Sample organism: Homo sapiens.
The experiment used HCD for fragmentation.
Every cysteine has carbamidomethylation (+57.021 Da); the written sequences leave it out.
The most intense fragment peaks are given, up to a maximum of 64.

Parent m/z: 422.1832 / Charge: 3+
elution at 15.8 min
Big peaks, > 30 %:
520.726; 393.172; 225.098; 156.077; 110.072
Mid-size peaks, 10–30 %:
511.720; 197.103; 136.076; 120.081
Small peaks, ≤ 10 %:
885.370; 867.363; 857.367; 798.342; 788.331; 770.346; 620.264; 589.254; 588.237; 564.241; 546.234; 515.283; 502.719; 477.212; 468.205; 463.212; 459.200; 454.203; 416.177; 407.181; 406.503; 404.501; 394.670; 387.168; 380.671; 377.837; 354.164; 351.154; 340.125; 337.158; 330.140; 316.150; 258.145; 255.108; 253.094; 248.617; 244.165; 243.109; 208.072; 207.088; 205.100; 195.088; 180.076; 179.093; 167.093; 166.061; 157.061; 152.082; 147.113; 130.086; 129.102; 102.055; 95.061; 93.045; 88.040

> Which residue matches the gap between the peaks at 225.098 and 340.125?
The interval measures 115.027 and matches aspartate (D), residue mass 115.027.

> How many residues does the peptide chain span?
The peptide has 10 residues.

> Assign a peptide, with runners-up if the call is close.
1) SHDRYEFSSH - very strong, 99%

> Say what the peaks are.
156.077 is y(1), 243.109 is y(2), 330.140 is y(3), 477.212 is y(4), 463.212 is y(7)(2+), 520.726 is y(8)(2+), 589.254 is y(9)(2+), 393.172 is y(9)(3+), 225.098 is b(2), 340.125 is b(3), 248.617 is b(4)(2+), 788.331 is b(6), 394.670 is b(6)(2+), 468.205 is b(7)(2+), 511.720 is b(8)(2+), 459.200 is y(4)-H2O, 588.237 is y(5)-H2O, 454.203 is y(7)-H2O(2+), 207.088 is b(2)-H2O, 502.719 is b(8)-H2O(2+), 546.234 is b(9)-H2O(2+), 197.103 is a(2), 416.177 is parent-H2O(3+), 253.094 is int. HD, 564.241 is int. DRYE, 88.040 is immonium D, 102.055 is immonium E, 110.072 is immonium H, 120.081 is immonium F, 136.076 is immonium Y